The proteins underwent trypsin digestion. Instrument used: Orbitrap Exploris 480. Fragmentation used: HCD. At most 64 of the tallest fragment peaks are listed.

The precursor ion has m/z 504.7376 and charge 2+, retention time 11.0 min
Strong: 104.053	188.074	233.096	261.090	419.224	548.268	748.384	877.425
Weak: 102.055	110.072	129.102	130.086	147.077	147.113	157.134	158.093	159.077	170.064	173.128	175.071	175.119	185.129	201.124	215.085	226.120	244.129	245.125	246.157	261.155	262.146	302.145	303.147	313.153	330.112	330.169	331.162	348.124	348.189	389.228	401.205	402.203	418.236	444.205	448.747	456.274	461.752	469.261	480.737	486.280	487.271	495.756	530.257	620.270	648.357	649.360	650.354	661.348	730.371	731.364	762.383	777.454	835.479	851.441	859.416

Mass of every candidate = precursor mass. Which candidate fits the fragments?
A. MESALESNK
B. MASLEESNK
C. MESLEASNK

Answer: C

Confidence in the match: near certain
Fragment assignments:
y7 748.384
a2 233.096
imm M 104.053
y8 877.425
b2 261.090
y5 548.268
y4 419.224
y1-H2O 129.102
y3 348.189
y6 661.348
y2 261.155
y8-H2O 859.416
b3 348.124
int(SL-CO) 173.128
b3-H2O 330.112
int(SLEA) 401.205
y5-H2O 530.257
y1 147.113
y7-H2O 730.371
int(SL) 201.124
y7-NH3 731.364
imm E 102.055
y1-NH3 130.086
y2-NH3 244.129
y4-NH3 402.203
int(AS) 159.077
y3-NH3 331.162